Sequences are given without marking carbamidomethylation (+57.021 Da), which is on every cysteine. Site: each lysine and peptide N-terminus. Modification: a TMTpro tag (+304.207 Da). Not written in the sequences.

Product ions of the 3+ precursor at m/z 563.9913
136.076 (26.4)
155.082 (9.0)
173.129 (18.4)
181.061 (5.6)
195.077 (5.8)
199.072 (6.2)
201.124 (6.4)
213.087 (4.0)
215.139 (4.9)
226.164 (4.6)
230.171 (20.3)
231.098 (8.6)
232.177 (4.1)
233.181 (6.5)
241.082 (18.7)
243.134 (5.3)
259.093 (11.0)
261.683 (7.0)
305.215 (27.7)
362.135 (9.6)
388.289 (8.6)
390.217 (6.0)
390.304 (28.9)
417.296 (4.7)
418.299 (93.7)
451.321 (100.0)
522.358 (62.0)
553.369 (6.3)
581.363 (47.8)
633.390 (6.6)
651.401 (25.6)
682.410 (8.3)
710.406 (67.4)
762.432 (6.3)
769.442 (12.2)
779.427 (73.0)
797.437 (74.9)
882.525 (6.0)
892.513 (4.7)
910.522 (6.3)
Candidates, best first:
- IYESIEEAK: very high, 99%
Modifications: only the fixed ones
Molecular formula: C64[13C]14H126N12[15N]4O24
Monoisotopic mass: 1688.9482 Da
Error: +2.3 ppm
Share of listed intensity explained: 89%
Bond coverage: 8 of 8
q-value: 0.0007
Source protein: Rho-associated protein kinase 2 (Rock2, Q62868)
Protein positions: 721-729
Taxon: Rattus norvegicus
Observed mass: 1688.952 Da
What each peak is:
m/z 451.32: y1
m/z 418.30: b1
m/z 797.44: b4
m/z 779.43: b4-H2O
m/z 710.41: b3
m/z 522.36: y2
m/z 581.36: b2
m/z 390.30: a1
m/z 305.22: whole tag
m/z 136.08: immonium Y
m/z 651.40: y3
m/z 241.08: int EE-H2O
m/z 173.13: int SI-CO
m/z 769.44: a4
m/z 259.09: int EE
m/z 231.10: int EE-CO
m/z 682.41: a3
m/z 261.68: y2^2
m/z 633.39: y3-H2O
m/z 201.12: int SI
m/z 762.43: y4-H2O
m/z 910.52: b5
m/z 553.37: a2
m/z 882.53: a5
m/z 243.13: int IE
m/z 215.14: int IE-CO
m/z 892.51: b5-H2O
m/z 226.16: y1^2

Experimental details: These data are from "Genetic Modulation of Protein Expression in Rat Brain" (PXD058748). The material is from Rattus norvegicus. Sample details: material: whole brain. Proteins were digested with trypsin. Mass spectrometer: Orbitrap Fusion. Fragmentation method: HCD.